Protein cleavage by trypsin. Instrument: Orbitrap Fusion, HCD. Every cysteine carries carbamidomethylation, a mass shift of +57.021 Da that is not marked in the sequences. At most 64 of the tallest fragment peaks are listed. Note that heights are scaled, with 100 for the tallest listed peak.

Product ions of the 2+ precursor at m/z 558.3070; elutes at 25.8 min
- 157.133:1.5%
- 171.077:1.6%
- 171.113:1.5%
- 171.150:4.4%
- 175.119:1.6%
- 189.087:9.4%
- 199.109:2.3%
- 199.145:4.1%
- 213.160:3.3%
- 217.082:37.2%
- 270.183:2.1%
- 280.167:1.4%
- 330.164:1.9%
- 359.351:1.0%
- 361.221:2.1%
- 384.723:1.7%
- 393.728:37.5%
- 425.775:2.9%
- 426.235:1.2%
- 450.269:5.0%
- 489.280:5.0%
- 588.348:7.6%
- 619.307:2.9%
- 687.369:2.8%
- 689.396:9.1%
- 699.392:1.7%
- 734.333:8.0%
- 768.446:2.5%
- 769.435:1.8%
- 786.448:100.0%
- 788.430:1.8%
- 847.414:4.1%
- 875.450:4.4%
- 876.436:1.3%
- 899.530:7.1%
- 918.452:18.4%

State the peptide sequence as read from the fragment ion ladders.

The neutral mass calculated from the precursor m/z 558.3070 and charge 2+ is 1114.599 Da.

From the C-terminus, the y series, with water plus one proton (19.018) as its origin:
y1 175.119: +156.101 = R
y3 361.221: +186.102 = possibly S + V (order not shown)
y4 489.280: +128.059 = Q
y5 588.348: +99.068 = V
y6 689.396: +101.048 = T
y7 786.448: +97.052 = P
y8 899.530: +113.082 = L/I
From the final y ion to the full peptide (MH+): 216.08 = possibly D + T, or E + S (order not shown)

b series, N-terminal residue first, counted from a proton (1.007):
b2 217.082: +216.075 = possibly D + T, or E + S (order not shown)
b3 330.164: +113.082 = L/I

These singly charged ions give only part of the sequence: <gap 216.075>LPTVQ<gap 186.102>R. L = Leu or Ile.

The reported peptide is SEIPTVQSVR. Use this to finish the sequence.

The gap of 216.075 is SE, calculated 216.075.
The gap of 186.102 is SV, calculated 186.100.
Calculated mass 1114.598 Da; observed 1114.599 Da.

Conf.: 99%
Identified fragments: internal-PT-CO 171.113 | y_1 175.119 | a_2 189.087 | internal-PT 199.109 | b_2 217.082 | b_3 330.164 | y_3 361.221 | y_7-H2O++ 384.723 | y_7++ 393.728 | internal-PTVQ 426.235 | y_8++ 450.269 | y_4 489.280 | y_5 588.348 | y_6 689.396 | y_7-H2O 768.446 | y_7 786.448 | y_8 899.530